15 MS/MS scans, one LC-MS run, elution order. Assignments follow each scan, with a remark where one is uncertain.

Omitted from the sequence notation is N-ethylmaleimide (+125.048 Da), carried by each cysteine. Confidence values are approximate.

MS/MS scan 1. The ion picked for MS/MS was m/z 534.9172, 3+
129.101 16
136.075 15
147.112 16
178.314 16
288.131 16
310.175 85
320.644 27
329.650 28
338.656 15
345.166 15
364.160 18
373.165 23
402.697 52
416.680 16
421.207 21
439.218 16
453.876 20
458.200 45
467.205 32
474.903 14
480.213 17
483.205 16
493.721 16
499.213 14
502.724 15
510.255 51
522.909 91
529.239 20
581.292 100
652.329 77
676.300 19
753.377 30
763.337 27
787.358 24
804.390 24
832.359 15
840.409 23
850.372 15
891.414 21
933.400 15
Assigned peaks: y1-H2O 129.101; Imm-Y 136.075; y1 147.112; b5(2+) 288.131; y2 310.175; b6-H2O(2+) 329.650; b6(2+) 338.656; b3-H2O 345.166; int(PHE) 364.160; b7-H2O(2+) 373.165; b8-H2O(2+) 416.680; y3-H2O 421.207; y3 439.218; b9-H2O(2+) 467.205; b10-H2O(2+) 502.724; y4 510.255; precursor-NH3(3+) 529.239; y5 581.292; y6 652.329; b6 676.300; y7 753.377; b7 763.337; b8-H2O 832.359; y8 840.409; b8 850.372; b9-H2O 933.400
Putative peptide: QPHET(-h2o)TSSTAAAEYK
Reliability: doubtful
Other candidates: QPHETT(-h2o)SSTAAAEYK (doubtful); QPHE(-h2o)TTSSTAAAEYK (doubtful); QPHETTS(-h2o)STAAAEYK (doubtful)

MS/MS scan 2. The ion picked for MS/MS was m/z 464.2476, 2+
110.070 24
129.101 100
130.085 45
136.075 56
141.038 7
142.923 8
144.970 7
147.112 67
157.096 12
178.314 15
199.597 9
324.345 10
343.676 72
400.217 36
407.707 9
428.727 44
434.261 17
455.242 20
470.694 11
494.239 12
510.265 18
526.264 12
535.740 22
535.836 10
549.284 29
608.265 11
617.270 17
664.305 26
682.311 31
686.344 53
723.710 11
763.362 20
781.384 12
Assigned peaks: Imm-H 110.070; y1-H2O 129.101; y1-NH3 130.085; y1 147.112; y6(2+) 343.676; y7(2+) 400.217; y8(2+) 428.727; y4 434.261; precursor-H2O(2+) 455.242; b5 494.239; y5 549.284; b7-H2O 664.305; b7 682.311; y6 686.344; b8-H2O 763.362; b8 781.384
Putative peptide: AGLHDSTVK
Reliability: confident

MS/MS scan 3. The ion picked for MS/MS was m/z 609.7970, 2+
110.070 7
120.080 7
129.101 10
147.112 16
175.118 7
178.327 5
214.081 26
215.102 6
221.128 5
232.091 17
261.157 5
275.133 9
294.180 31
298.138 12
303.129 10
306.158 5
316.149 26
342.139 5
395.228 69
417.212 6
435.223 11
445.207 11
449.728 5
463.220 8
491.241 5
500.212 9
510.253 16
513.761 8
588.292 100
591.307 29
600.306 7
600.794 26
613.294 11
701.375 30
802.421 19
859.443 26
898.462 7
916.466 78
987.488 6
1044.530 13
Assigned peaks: y1 175.118; b3-H2O 214.081; b3 232.091; a4 275.133; b4 303.129; y2 306.158; b5-H2O 342.139; y9-H2O(2+) 449.728; y4 491.241; b7-H2O 500.212; y11-H2O(2+) 513.761; y5 588.292; precursor-H2O(2+) 600.794; b8-H2O 613.294; y6 701.375; y7 802.421; y8 859.443; y9-H2O 898.462; y9 916.466; y10 987.488; y11 1044.530
Putative peptide: SSGAGGTLPANMR
Reliability: confident

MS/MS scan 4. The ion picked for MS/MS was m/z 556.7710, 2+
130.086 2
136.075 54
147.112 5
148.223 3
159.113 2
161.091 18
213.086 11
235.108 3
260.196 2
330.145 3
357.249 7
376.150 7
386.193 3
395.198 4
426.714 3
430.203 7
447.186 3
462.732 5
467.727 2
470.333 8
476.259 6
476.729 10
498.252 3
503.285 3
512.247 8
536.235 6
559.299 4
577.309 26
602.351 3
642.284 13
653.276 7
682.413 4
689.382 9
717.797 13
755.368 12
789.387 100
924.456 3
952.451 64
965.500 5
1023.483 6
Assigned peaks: Imm-Y 136.075; y2 161.091; int(PD) 213.086; int(YA) 235.108; int(PDY) 376.150; b7-H2O(2+) 386.193; b7(2+) 395.198; int(PDYA) 447.186; b8-H2O(2+) 467.727; b4 476.259; b8(2+) 476.729; b9(2+) 512.247; y5 536.235; b5-H2O 559.299; b5 577.309; b7 789.387; a8 924.456; b8 952.451; b9 1023.483
Putative peptide: RVGYTPDYAA
Reliability: confident

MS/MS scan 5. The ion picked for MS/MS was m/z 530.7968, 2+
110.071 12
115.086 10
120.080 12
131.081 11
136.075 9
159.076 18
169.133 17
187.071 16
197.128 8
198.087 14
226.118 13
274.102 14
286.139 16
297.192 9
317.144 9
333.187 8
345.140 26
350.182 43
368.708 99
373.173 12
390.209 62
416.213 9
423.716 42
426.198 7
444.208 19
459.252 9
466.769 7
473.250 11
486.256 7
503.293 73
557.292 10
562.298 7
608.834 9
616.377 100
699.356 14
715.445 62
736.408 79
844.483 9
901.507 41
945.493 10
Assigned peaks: a2 131.081; b2 159.076; int(GE) 187.071; b3-H2O 198.087; int(SGE) 274.102; int(GEV) 286.139; a4 317.144; y3 333.187; b4 345.140; int(SGEV) 373.173; y4 390.209; a5 416.213; b5-H2O 426.198; b5 444.208; y10-NH3(2+) 486.256; y5 503.293; b6 557.292; y6 616.377; y7 715.445; y8 844.483; y9 901.507
Putative peptide: ASGEVIIGGTR isolated at M+1
Reliability: fairly confident

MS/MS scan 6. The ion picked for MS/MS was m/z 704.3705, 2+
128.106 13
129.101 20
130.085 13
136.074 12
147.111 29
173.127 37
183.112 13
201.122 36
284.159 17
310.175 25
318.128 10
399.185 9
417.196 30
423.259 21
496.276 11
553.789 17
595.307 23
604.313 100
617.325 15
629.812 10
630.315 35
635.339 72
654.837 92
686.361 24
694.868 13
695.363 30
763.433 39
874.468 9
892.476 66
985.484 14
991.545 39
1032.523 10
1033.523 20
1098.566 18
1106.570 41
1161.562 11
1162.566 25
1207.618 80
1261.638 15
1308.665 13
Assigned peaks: y1-H2O 129.101; y1-NH3 130.085; Imm-Y 136.074; y1 147.111; a2 173.127; b2-H2O 183.112; b2 201.122; b3-H2O 284.159; y2 310.175; int(TTD) 318.128; b4-H2O 399.185; b4 417.196; y3 423.259; y8(2+) 496.276; y9(2+) 553.789; y10-H2O(2+) 595.307; y10(2+) 604.313; y5-H2O 617.325; y5 635.339; y11(2+) 654.837; precursor-H2O(2+) 695.363; y6 763.433; y7-H2O 874.468; y7 892.476; b9 985.484; y8 991.545; b10 1098.566; y9 1106.570; y10 1207.618; b11 1261.638; y11 1308.665
Putative peptide: VTTDVEKPDLYK
Reliability: confident

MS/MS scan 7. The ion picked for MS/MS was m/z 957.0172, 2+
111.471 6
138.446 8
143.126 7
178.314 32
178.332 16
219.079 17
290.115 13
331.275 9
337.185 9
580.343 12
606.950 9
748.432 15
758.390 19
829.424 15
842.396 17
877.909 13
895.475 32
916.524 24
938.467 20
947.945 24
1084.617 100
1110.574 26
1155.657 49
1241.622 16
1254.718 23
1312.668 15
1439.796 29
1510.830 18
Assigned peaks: b2 219.079; b3 290.115; int(APAP) 337.185; y6 580.343; y8 748.432; b9 758.390; b10 829.424; y10 916.524; y12 1084.617; y13 1155.657; y14 1254.718; y17 1439.796; y18 1510.830
Putative peptide: M(ox)AALAGGAVAPAPAPAPAPAPK
Reliability: fairly confident

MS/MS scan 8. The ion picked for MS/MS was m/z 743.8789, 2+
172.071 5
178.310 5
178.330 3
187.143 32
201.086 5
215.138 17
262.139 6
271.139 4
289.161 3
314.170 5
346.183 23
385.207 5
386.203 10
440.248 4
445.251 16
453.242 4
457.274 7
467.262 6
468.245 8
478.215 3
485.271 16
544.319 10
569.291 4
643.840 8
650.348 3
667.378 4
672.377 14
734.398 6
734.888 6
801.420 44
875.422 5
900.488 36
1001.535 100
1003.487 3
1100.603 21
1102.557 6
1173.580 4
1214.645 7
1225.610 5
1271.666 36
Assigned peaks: b2 201.086; y2 262.139; b3 314.170; b4 385.207; y4 478.215; y11(2+) 643.840; precursor-H2O(2+) 734.888; y7 875.422; y8 1003.487; y9 1102.557; y10 1173.580; b11 1225.610
Putative peptide: AELAVQHFITDDK
Reliability: fairly confident

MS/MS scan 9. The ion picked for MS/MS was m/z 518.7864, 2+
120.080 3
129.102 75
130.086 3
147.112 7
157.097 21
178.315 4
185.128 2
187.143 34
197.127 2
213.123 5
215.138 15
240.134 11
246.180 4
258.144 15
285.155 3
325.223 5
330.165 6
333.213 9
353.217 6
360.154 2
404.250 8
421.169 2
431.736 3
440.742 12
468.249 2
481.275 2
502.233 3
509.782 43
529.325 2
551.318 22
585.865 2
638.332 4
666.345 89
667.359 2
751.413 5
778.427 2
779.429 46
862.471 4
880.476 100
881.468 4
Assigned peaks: Imm-F 120.080; a2 129.102; y1-NH3 130.086; y1 147.112; b2 157.097; int(TL-CO) 187.143; int(TL-H2O) 197.127; int(TL) 215.138; b3-H2O 240.134; y2 246.180; b3 258.144; int(TLD) 330.165; y3 333.213; b4-H2O 353.217; y4 404.250; int(DFAS) 421.169; y8-H2O(2+) 431.736; y8(2+) 440.742; b5-H2O 468.249; y9-H2O(2+) 481.275; precursor-H2O(2+) 509.782; y5 551.318; y6 666.345; y7 779.429; y8-H2O 862.471; y8 880.476
Putative peptide: GVTLDFASVK
Reliability: confident

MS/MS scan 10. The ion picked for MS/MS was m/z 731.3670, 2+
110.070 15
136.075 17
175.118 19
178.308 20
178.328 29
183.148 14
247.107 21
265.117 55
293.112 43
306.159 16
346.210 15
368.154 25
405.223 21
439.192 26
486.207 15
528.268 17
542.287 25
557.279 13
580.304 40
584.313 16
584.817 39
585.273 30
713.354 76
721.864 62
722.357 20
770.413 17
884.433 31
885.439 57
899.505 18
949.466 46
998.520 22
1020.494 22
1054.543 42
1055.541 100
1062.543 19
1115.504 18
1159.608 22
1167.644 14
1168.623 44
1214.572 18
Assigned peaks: Imm-H 110.070; Imm-Y 136.075; y1 175.118; a2 265.117; b2 293.112; y2 306.159; y3 405.223; y9(2+) 528.268; y4 542.287; y10(2+) 584.817; precursor-H2O(2+) 721.864; precursor-NH3(2+) 722.357; y6 770.413; y7 885.439; y8 998.520; y9 1055.541; y10 1168.623
Putative peptide: EYLGIDN(deam)IHVMR isolated at M+1
Reliability: leaning
Other candidates: EYLGIDNIHVMR isolated at M+2 (doubtful)

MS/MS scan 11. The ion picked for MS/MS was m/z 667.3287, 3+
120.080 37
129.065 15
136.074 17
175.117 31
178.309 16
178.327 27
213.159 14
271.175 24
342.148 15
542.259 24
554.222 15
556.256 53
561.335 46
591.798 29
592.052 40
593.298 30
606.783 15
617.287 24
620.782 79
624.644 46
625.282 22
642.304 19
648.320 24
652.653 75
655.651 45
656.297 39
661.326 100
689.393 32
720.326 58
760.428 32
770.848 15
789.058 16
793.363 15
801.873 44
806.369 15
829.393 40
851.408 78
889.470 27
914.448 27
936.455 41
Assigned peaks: Imm-F 120.080; b2 129.065; y1 175.117; y5 561.335; y17(3+) 624.644; y18(3+) 648.320; precursor-H2O(3+) 661.326; y6 689.393; y7 760.428; y14-NH3(2+) 793.363; y14(2+) 801.873; y15(2+) 851.408; y8 889.470; y17(2+) 936.455
Putative peptide: GAGIVQFATVEEAQTAITR, carrying a calcium ion in place of two protons (+37.947 Da) at an undetermined site
Reliability: tentative

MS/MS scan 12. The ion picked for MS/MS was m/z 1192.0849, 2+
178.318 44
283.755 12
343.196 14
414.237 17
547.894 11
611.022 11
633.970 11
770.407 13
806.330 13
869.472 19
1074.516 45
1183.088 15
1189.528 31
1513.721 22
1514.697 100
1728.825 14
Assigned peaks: b4 343.196; b5 414.237; b8 770.407; b9 869.472; y9 1074.516; precursor-H2O(2+) 1183.088; y10 1189.528; y13 1514.697; y15 1728.825
Putative peptide: ASALALQDVPEVN(deam)SGWHGDFIR
Reliability: fairly confident

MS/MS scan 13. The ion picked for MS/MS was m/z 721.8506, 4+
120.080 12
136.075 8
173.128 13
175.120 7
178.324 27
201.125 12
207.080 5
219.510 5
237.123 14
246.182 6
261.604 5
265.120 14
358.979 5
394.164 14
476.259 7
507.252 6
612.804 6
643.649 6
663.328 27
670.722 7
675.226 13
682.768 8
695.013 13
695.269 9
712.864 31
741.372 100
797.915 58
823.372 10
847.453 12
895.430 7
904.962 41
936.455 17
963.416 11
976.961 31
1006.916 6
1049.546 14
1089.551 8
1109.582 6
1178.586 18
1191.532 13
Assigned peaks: Imm-F 120.080; a2 173.128; y1 175.120; b2 201.125; y11(2+) 612.804; y12(2+) 663.328; y13(2+) 712.864; y14(2+) 741.372; y15(2+) 797.915; y16(2+) 847.453; y24(3+) 895.430; y17(2+) 904.962; b8 963.416; b10 1191.532
Putative peptide: SIFEQDENIDVIGVTQGHGFEGVTHR
Reliability: fairly confident

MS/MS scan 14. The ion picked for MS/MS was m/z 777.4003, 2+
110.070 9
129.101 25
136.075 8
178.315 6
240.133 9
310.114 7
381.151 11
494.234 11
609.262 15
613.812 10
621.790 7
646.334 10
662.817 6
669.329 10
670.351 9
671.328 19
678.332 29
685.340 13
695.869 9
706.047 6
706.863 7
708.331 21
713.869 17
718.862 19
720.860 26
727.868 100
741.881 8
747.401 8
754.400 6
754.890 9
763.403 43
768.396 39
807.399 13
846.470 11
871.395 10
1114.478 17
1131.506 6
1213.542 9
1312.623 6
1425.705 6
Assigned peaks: none
Putative peptide: not identified

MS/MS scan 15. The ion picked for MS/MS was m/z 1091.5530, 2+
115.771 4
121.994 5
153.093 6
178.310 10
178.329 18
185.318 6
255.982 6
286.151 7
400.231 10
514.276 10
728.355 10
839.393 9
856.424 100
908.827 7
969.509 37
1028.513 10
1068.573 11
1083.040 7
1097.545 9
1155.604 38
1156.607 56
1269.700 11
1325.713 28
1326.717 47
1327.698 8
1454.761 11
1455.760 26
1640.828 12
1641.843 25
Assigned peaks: b2 286.151; y3 400.231; y4 514.276; b6 728.355; b7-H2O 839.393; y8 856.424; y9 969.509; y10 1068.573; precursor-NH3(2+) 1083.040; y11 1155.604; y13 1325.713; y14 1454.761; y15 1640.828
Putative peptide: WVGAQWEGISVLPGSTNPQR
Reliability: confident

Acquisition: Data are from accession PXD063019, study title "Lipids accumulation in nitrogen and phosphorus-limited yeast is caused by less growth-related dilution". Species listed for the study: Yarrowia lipolytica and Rhodotorula toruloides. Digestion protease: trypsin. Method used for fragmentation: HCD.